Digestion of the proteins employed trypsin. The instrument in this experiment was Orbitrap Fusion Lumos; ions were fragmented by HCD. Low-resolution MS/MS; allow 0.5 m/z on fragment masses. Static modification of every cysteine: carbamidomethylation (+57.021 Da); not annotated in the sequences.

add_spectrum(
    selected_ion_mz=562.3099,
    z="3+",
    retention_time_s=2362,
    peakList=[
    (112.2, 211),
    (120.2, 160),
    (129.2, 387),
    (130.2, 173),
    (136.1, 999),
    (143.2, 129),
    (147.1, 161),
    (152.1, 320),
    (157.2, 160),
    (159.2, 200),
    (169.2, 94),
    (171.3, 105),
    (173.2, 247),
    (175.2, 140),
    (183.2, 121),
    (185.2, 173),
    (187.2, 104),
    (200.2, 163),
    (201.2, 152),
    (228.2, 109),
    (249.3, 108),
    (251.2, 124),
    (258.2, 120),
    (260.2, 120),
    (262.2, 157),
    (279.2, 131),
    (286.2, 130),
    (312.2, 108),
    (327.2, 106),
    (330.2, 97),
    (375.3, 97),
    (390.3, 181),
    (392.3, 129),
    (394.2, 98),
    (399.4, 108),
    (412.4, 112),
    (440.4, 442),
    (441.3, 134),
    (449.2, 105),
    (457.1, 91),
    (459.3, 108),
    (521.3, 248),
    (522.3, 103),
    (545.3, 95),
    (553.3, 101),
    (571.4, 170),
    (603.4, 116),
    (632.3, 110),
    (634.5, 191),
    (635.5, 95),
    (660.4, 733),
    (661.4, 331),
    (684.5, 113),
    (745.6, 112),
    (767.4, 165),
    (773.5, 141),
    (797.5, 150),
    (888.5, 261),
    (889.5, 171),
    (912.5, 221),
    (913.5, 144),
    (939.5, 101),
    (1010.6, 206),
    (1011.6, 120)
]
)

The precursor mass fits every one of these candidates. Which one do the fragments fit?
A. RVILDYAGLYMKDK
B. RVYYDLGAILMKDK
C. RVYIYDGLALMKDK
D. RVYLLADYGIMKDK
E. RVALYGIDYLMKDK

E, peptide RVALYGIDYLMKDK.

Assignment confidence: 99%
Peak assignments: a1 or y1-H2O = 129.2 | imm. Y = 136.1 | y1 = 147.1 | a2 = 228.2 | y2 = 262.2 | b3 = 327.2 | y3 = 390.3 | y6^2 = 399.4 | a4 = 412.4 | b4 = 440.4 | b4 13C = 441.3 | y7^2 = 457.1 | y4 = 521.3 | y4 13C = 522.3 | b5 = 603.4 | y5 = 634.5 | y5 13C = 635.5 | b6 = 660.4 | b6 13C = 661.4 | b7 = 773.5 | y6 = 797.5 | b8 = 888.5 | b8 13C = 889.5 | y7 = 912.5 | y7 13C = 913.5